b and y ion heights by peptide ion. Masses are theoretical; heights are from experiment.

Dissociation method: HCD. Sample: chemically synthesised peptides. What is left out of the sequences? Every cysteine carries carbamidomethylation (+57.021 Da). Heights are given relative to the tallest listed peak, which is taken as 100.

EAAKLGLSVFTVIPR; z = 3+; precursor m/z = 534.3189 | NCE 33
175.119 9.2% y1
193.132 0.2% y3++
201.087 2.8% b2
242.666 0.9% y4++
272.124 0.7% b3
272.172 27.7% y2
293.190 1.6% y5++
366.724 2.3% y6++
385.256 42.0% y3
385.724 0.3% b8++
400.219 1.4% b4
484.324 66.4% y4
513.303 3.7% b5
585.372 100.0% y5
665.392 8.0% b13++
683.409 3.6% b7
700.935 0.9% y13++
732.440 64.0% y6
770.441 11.4% b8
831.509 3.9% y7
869.509 8.4% b9
918.541 2.9% y8
1016.578 1.1% b10
1088.646 1.5% y10
1201.730 0.9% y11

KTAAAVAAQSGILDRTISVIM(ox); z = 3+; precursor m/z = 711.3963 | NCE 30
166.053 100.0% y1
230.150 2.7% b2
279.137 54.7% y2
301.187 1.4% b3
307.187 2.1% b7++
342.706 1.1% b8++
372.224 1.8% b4
378.206 2.4% y3
443.261 4.5% b5
450.251 1.6% b10++
465.238 4.7% y4
478.762 1.0% b11++
542.330 9.5% b6
613.367 7.4% b7
727.410 3.5% b15++
777.934 5.7% b16++
812.462 3.9% b9
834.476 7.7% b17++
835.471 5.5% y7
877.992 11.3% b18++
899.495 1.8% b10
927.526 20.2% b19++
950.498 3.6% y8
956.516 4.3% b11
984.068 10.9% b20++
1063.582 4.0% y9

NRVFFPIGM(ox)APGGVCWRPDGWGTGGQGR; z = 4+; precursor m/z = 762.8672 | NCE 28
175.119 3.6% y1
271.151 1.2% b2
332.682 1.5% b5++
381.208 13.4% b6++
415.202 4.0% y12+++
437.750 2.0% b7++
466.261 12.2% b8++
474.242 1.8% y5
517.288 7.0% b4
539.779 5.6% b9++
575.290 3.2% y6
575.297 3.2% b10++
622.300 2.3% y12++
623.824 1.3% b11++
632.311 2.6% y7
633.960 33.1% y18+++
657.639 3.5% y19+++
664.357 37.6% b5
715.340 3.4% y13++
761.409 1.1% b6
795.355 6.9% y14++
795.704 2.9% y23+++
818.390 0.9% y8
844.889 2.4% y15++
873.400 8.1% y16++
874.493 15.2% b7
875.412 15.9% y9
901.911 20.5% y17++
931.515 18.1% b8
950.437 100.0% y18++
985.956 13.8% y19++
1030.011 1.1% b18++
1059.473 2.7% y20++
1078.550 3.8% b9
1087.492 3.4% y11
1087.984 9.4% y21++
1144.526 1.3% y22++
1149.587 8.3% b10

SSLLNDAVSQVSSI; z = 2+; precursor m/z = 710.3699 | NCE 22
132.102 31.0% y1
175.071 20.6% b2
219.134 81.9% y2
288.155 22.4% b3
306.166 61.6% y3
405.234 33.1% y4
515.282 25.5% b5
620.325 100.0% y6
800.415 61.2% b8
1015.505 37.3% b10
1019.500 20.5% y10
1114.574 50.8% b11
1288.638 21.3% b13

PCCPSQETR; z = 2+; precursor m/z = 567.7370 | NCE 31
258.091 53.4% b2
276.167 10.2% y2
418.121 31.8% b3
439.195 7.4% y7++
519.211 19.4% y8++
620.300 5.3% y5
717.353 100.0% y6
877.383 82.3% y7
1037.414 30.2% y8

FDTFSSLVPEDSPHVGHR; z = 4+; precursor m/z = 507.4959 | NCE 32
175.119 15.1% y1
263.103 3.7% b2
303.167 5.3% y5++
312.178 2.3% y2
351.693 8.2% y6++
364.150 5.6% b3
369.199 23.9% y3
377.516 40.6% y10+++
395.209 5.7% y7++
410.539 0.9% y11+++
452.723 13.6% y8++
468.268 16.3% y4
506.255 1.3% y14+++
511.219 1.9% b4
517.244 13.2% y9++
565.771 100.0% y10++
598.251 1.3% b5
605.327 6.6% y5
685.283 3.2% b6
702.379 26.3% y6
758.879 11.9% y14++
780.354 8.9% b14++
789.411 13.0% y7
798.367 4.9% b7
904.438 15.9% y8
1033.481 7.0% y9

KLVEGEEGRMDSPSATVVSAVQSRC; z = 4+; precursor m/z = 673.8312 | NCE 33
179.048 100.0% y1
242.186 3.2% b2
275.624 1.4% y4++
325.158 2.4% y5++
335.150 3.4% y2
341.255 3.5% b3
422.182 14.6% y3
470.297 8.0% b4
550.240 22.9% y4
563.270 3.0% b16+++
622.801 4.7% b11++
649.309 28.8% y5
656.361 9.7% b6
658.326 2.6% b19+++
666.317 10.3% b12++
720.346 16.1% y6
758.359 8.7% b14++
793.878 15.4% b15++
807.378 35.8% y7
844.401 25.1% b16++
893.936 11.7% b17++
906.446 15.9% y8

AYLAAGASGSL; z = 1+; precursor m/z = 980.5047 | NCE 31
219.134 12.7% y2
235.108 50.0% b2
276.155 7.5% y3
348.192 100.0% b3
419.229 52.1% b4
490.266 12.3% b5
491.246 19.9% y6
547.287 41.8% b6
562.283 32.6% y7
618.325 31.1% b7
633.320 11.1% y8
705.357 10.9% b8
849.410 7.2% b10